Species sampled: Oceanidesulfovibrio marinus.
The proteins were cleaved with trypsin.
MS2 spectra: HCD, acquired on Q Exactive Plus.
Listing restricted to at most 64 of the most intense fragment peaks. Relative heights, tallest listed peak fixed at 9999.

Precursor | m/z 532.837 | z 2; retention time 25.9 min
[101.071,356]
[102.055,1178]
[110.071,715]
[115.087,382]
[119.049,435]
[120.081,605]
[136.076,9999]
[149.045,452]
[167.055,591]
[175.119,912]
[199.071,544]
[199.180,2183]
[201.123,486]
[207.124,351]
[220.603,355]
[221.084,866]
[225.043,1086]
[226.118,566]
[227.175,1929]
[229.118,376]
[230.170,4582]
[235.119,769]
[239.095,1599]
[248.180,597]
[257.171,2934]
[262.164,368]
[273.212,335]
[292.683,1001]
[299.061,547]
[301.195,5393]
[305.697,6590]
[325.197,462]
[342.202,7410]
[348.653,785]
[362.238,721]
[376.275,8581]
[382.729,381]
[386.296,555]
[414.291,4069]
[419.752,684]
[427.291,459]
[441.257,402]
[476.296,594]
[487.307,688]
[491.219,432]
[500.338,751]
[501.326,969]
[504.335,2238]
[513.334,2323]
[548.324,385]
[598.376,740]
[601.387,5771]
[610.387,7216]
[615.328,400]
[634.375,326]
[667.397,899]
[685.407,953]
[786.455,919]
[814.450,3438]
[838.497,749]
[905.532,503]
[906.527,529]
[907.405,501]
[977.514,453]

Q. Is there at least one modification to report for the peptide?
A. Yes. What should be reported: a TMT 6/10/11-plex tag on K7.

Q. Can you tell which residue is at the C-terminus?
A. Lysine (K)

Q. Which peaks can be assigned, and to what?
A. 376.275 is y1, 342.202 is b3, 610.387 is y3, 230.170 is tag ion, 513.334 is y2, 199.180 is a2, 227.175 is b2, 838.497 is y5, 362.238 is y4^2+, 110.071 is Imm-H, 419.752 is y5^2+, 476.296 is y6^2+

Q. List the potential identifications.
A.
- ILDLPHK[TMT6plex]: secure, 99%